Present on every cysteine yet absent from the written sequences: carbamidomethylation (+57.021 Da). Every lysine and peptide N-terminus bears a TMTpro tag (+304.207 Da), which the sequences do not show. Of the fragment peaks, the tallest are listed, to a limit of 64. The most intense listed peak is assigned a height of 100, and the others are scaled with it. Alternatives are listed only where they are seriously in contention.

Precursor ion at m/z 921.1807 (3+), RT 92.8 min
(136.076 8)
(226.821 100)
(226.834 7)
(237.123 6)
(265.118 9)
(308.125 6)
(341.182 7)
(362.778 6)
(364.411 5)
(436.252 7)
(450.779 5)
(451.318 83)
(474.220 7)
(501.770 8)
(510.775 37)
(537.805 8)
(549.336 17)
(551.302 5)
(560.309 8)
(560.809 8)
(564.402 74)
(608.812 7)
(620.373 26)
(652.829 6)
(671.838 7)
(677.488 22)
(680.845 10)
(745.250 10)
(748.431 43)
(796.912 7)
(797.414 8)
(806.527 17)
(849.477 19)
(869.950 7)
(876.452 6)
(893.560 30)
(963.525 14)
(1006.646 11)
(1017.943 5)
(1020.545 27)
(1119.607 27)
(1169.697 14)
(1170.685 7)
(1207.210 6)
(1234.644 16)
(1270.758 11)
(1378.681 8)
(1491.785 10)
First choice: MLAQTNGVDSGITYLSELIK
Reliability: 99%
Calculated monoisotopic mass: 2760.5229 Da; Precursor error: -0.9 ppm; Taxon: Bdellovibrio bacteriovorus; Precursor neutral mass: 2760.520 Da
Identified fragments:
451.32 → y1+
564.40 → y2+
748.43 → b4+
893.56 → y5+
1119.61 → b8+
1020.55 → b7+
620.37 → b3+
677.49 → y3+
849.48 → b5+
806.53 → y4+
549.34 → b2+
1234.64 → b9+
963.53 → b6+
1169.70 → y7+
1006.65 → y6+
1270.76 → y8+
1491.79 → b12+
265.12 → internal TY
1378.68 → b11+
136.08 → Imm-Y
436.25 → b1+
237.12 → internal TY-CO

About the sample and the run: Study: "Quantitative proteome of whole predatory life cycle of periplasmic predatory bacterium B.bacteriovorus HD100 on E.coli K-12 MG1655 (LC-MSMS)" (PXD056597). The sample analysed here came from Bdellovibrio bacteriovorus HD100. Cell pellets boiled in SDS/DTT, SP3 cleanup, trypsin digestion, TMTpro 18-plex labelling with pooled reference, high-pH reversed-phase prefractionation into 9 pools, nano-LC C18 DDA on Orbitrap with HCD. Experimental condition: strain: HD100 and K-12 MG1655; material: cell pellet; genotype: wild type; medium: Ca/HEPES buffer. Protein digestion was performed with trypsin. The mass spectrometer used for acquisition was Orbitrap Fusion Lumos.